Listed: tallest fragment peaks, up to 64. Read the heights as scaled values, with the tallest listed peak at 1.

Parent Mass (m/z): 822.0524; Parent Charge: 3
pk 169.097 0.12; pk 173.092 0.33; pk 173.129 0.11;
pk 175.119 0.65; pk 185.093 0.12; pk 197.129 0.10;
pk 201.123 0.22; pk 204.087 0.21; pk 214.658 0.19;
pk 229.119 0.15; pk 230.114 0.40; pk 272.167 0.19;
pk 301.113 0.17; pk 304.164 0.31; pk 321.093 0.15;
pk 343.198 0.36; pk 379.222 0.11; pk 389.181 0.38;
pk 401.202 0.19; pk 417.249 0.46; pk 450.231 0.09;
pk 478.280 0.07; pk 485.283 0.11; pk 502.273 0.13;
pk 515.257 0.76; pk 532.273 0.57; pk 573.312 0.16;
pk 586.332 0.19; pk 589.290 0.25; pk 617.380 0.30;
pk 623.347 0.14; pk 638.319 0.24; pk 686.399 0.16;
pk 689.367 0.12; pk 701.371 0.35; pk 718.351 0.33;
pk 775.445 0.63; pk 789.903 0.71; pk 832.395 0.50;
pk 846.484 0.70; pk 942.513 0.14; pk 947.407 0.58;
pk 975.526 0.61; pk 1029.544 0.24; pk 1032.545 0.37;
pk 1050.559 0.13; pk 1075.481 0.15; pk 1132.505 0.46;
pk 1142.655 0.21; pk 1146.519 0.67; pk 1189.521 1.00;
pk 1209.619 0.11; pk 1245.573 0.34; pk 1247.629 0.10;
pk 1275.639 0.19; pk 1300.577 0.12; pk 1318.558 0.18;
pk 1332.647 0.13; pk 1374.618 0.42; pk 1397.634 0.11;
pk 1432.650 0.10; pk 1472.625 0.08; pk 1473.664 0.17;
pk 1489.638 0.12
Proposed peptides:
#1 RFLSLSAAEGNEGGQDNWDLER [99%]
Formula: C104H158N32O38 | Precursor error: -2.5 ppm | Residues whose order the peaks leave open: R1-L5, S6-A7, Q15-D16
Annotation: 173.129 -> internal-LS-CO, 175.119 -> y(1), 201.123 -> internal-LS, 229.119 -> internal-DL, 230.114 -> internal-SAA, 301.113 -> internal-EGN, 304.164 -> y(2), 343.198 -> internal-LSAA, 379.222 -> b(7)-H2O(2+), 417.249 -> y(3), 532.273 -> y(4), 617.380 -> b(5), 638.319 -> b(12)(2+), 686.399 -> b(6)-H2O, 718.351 -> y(5), 775.445 -> b(7), 832.395 -> y(6), 846.484 -> b(8), 975.526 -> b(9), 1032.545 -> b(10), 1075.481 -> y(8), 1132.505 -> y(9), 1189.521 -> y(10), 1275.639 -> b(12), 1318.558 -> y(11), 1332.647 -> b(13), 1472.625 -> y(13)-NH3, 1489.638 -> y(13)

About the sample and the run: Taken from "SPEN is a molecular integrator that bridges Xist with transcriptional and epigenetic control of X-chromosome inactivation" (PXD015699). The sample material stems from Mus musculus. Sample details: material: nuclear extract; extract: GFP-trap immunoprecipitate. Enzyme used for proteolysis: trypsin. How were the spectra acquired? On Q Exactive HF-X, using HCD.